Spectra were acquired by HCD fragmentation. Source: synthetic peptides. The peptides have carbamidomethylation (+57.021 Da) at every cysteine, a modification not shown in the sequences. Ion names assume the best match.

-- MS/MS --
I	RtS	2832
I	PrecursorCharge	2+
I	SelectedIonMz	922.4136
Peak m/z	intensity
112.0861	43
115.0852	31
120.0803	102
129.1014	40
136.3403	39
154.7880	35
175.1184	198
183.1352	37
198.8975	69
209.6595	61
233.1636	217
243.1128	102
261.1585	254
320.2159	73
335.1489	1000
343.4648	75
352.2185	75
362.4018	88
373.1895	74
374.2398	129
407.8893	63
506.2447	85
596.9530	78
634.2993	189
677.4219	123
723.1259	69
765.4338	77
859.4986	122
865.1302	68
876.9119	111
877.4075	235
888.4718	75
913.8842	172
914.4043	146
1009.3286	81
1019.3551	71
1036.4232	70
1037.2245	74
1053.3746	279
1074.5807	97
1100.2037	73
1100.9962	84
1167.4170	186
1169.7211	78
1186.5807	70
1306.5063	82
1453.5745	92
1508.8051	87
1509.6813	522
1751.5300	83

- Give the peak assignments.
  m/z 175.12: y1 +R
m/z 335.15: y2 +C
m/z 1053.37: y7
m/z 1167.42: y8 +N
m/z 261.16: b2 +LF
m/z 374.24: b3 +L
m/z 677.42: b5 +FR
m/z 1074.58: b8 +NPW
m/z 1509.68: b11 +CCD
m/z 1306.51: y9-NH3
m/z 1453.57: y10-NH3
m/z 233.16: a2
m/z 913.88: precursor-NH3++
m/z 112.09: R-NH3 immonium
m/z 120.08: F immonium

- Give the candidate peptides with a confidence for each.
  LFLFRNPWCCDCR
Confidence: 99%

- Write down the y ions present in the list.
  y1, y2, y7 and y8.

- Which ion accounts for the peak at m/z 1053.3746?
  The peak at m/z 1053.3746 is assigned to y7, which represents the last 7 residues (PWCCDCR), charge 1+.